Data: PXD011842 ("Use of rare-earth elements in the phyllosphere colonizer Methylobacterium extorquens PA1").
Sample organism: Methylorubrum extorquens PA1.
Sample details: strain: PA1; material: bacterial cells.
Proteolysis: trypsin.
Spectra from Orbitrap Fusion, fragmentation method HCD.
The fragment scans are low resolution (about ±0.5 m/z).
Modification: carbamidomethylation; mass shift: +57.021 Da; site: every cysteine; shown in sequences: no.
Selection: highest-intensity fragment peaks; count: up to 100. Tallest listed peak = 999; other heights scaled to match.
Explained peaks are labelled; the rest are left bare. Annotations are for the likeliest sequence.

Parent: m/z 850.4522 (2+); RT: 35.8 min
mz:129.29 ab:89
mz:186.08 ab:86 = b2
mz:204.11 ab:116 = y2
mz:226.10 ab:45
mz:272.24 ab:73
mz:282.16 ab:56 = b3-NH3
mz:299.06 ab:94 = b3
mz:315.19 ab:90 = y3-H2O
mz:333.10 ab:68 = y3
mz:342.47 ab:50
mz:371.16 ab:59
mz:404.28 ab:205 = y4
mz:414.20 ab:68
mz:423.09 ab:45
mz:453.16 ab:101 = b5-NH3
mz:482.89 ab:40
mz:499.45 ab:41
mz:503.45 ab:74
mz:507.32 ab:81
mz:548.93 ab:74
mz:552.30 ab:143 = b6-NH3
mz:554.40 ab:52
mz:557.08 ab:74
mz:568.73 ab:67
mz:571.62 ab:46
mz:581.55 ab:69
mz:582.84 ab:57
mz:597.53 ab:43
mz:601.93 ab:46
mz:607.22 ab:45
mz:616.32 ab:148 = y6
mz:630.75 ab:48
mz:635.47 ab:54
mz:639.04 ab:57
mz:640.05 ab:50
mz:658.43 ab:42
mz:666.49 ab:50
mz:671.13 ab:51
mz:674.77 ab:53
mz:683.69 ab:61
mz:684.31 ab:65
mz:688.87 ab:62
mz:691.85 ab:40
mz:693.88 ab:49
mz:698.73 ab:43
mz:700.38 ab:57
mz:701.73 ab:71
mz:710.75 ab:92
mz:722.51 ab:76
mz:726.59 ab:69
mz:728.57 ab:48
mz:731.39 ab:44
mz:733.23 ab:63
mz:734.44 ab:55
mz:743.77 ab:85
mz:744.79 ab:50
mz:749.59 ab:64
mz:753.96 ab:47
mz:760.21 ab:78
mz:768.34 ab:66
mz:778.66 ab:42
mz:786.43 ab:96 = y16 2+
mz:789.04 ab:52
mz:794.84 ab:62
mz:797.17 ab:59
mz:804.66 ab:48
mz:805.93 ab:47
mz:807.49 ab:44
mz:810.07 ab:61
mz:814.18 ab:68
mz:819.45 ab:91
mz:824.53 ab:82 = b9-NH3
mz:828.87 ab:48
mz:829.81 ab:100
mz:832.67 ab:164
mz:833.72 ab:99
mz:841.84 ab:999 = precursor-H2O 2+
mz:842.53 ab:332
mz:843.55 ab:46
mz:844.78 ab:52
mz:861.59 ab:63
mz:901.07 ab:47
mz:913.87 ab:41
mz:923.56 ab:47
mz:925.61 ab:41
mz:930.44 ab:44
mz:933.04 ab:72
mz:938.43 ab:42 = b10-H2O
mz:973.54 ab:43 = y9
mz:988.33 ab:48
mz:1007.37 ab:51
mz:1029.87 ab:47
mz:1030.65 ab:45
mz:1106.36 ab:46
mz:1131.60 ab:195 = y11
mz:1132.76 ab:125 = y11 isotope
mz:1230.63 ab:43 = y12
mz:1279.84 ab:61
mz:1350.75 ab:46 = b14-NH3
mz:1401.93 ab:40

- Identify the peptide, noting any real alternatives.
  QGIGNVTGNDKLVAEGK
Assignment confidence: 99%
Also possible: n/a

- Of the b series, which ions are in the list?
  b2 and b3.

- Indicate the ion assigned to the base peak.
  The m/z 841.84 peak is precursor-H2O 2+, meaning the whole peptide after loss of water.

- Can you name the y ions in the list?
  y2, y3, y4, y6, y9, y11, y12 and y16.